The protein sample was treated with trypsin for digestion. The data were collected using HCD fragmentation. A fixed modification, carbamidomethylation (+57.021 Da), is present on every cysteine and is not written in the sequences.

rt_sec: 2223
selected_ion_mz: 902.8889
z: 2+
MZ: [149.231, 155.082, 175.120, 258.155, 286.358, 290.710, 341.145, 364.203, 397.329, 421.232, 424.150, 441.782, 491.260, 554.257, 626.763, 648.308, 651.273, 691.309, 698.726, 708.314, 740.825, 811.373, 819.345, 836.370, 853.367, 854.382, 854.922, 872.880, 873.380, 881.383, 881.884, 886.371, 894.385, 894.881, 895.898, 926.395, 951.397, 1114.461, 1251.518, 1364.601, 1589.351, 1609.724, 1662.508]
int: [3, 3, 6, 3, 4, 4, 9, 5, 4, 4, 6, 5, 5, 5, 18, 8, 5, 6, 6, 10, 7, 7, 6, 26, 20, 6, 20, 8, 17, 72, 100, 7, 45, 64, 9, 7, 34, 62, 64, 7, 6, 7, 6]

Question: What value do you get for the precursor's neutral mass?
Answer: Taking the proton mass 1.00728 off the m/z and then multiplying by 2 gives 1803.763 Da.

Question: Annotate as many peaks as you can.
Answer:
175.120 → y1
491.260 → y4
708.314 → y6
836.370 → y7
951.397 → y8
1114.461 → y9
1251.518 → y10
1364.601 → y11
554.257 → b5
691.309 → b6
854.382 → b7
819.345 → y7-NH3
424.150 → b4-NH3
894.385 → prec-NH3²⁺
341.145 → internal PEN
894.881 → prec-NH3²⁺ M+1

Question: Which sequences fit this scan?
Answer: [+43.0058]-GPENLHYDQGCQTSR
Confidence: 0.99

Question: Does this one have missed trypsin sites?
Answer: No.